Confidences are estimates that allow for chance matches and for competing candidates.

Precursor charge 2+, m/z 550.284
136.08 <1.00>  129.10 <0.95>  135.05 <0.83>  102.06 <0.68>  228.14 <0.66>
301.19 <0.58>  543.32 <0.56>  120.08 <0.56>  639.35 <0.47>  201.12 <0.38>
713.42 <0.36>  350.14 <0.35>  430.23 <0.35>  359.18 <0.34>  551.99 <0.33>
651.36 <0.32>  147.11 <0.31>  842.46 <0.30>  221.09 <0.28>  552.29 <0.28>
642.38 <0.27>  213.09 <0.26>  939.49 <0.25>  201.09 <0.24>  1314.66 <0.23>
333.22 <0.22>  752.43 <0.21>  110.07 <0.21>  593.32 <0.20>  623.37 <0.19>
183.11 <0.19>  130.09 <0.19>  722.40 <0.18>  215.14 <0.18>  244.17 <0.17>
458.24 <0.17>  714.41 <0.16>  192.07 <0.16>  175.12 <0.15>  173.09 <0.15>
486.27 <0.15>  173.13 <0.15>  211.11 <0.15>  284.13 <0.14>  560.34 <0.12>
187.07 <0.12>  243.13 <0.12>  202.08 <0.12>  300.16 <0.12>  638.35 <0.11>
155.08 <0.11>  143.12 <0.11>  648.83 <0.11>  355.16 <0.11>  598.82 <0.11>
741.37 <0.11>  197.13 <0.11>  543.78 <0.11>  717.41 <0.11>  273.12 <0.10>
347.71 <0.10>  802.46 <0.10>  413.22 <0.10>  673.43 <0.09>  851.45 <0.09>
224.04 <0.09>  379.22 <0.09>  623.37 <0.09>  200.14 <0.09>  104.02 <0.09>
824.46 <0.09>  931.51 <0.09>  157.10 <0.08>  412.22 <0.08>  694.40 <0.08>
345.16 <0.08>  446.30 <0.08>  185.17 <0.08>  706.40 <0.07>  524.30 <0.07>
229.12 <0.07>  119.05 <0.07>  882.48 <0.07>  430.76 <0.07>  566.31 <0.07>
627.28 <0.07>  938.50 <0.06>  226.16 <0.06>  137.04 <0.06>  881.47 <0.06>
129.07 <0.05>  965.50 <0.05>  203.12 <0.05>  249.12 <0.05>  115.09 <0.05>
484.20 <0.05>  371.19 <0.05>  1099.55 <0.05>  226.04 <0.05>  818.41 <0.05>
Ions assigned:
* 147.11 = y(1)
* 244.17 = y(2)
* 301.19 = y(3)
* 430.23 = y(4)
* 543.32 = y(5)
* 642.38 = y(6)
* 713.42 = y(7)
* 842.46 = y(8)
* 187.07 = b(2)
* 129.10 = y(1)-H2O
* 130.09 = y(1)-NH3
* 226.16 = y(2)-H2O
* 412.22 = y(4)-H2O
* 824.46 = y(8)-H2O
* 413.22 = y(8)-NH3++
* 102.06 = imm. E
Best hit: DAAEAVIEGPK
Conf.: high, 99%
Competing matches: none in contention
Modifications: none
Molecular formula: C47H78N12O18
Monoisotopic mass: 1098.5557 Da
Backbone bonds with an ion: 9 of 10
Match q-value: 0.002
Taxon: Bacillus subtilis
Specificity: one end was not made by the enzyme
Order not fixed by the main ion series: D1-A2

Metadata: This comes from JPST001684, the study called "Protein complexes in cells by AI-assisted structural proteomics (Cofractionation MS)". The sample was obtained from Bacillus subtilis subsp. subtilis str. 168. Digestion enzyme: trypsin. Spectra from Q Exactive.